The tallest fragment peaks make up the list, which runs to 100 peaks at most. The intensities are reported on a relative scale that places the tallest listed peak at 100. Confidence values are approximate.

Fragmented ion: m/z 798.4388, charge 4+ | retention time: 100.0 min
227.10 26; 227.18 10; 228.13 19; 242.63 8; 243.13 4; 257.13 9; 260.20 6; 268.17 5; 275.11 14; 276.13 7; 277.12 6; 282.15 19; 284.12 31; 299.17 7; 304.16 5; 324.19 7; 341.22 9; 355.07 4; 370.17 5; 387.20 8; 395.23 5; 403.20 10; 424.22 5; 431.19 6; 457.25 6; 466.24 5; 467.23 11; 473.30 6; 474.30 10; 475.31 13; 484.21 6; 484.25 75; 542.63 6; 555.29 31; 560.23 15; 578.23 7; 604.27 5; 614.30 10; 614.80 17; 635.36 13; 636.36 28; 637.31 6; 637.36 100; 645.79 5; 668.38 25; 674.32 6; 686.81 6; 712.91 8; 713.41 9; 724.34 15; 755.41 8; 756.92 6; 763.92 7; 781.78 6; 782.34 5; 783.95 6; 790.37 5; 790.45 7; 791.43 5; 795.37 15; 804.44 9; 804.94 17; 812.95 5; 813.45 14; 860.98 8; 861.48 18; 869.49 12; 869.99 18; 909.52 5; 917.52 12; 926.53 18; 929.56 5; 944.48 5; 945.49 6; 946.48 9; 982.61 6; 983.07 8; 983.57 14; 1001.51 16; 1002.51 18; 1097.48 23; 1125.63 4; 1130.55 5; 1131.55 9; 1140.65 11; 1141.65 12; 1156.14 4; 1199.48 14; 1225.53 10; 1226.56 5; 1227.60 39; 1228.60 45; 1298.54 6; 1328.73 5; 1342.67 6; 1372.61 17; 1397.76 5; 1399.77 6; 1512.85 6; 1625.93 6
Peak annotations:
m/z 228.13: b2
m/z 242.63: y4^2+
m/z 284.12: int. PEG
m/z 299.17: int. LAN
m/z 324.19: b3-NH3
m/z 341.22: b3
m/z 370.17: y3-NH3
m/z 387.20: y3
m/z 395.23: b4-NH3
m/z 431.19: int. PEGF
m/z 466.24: y4-H2O
m/z 467.23: y4-NH3
m/z 484.25: y4
m/z 555.29: y5
m/z 560.23: int. PEGFE
m/z 614.30: y11^2+
m/z 668.38: y6
m/z 812.95: b16^2+
m/z 860.98: b17-NH3^2+
m/z 869.49: b17^2+
m/z 869.99: b17^2+ isotope
m/z 917.52: b18-NH3^2+
m/z 944.48: y8
m/z 945.49: y8 isotope
m/z 1001.51: y9
m/z 1002.51: y9 isotope
m/z 1130.55: y10
m/z 1227.60: y11
m/z 1228.60: y11 isotope
Ranked matches: {"QVLANGKKGDLNVGMVLILPEGFELAPPDR": "fairly high, 90%"}
Modified residues: none
Molecular formula: C143H236N38O42S
Monoisotopic mass: 3189.7220 Da
Error: +1.3 ppm
Intensity explained: 39%
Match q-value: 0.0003
From protein: Cytochrome f (petA, P23577)
Measured neutral mass: 3189.726 Da
Stretches of unproven order: Q1-V2, A4-V16, F23-E24, P28-R30

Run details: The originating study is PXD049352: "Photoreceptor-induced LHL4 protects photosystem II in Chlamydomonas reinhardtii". Derived from Chlamydomonas reinhardtii. The digest was prepared with trypsin. Measurements were performed with Orbitrap Exploris 480 as the instrument.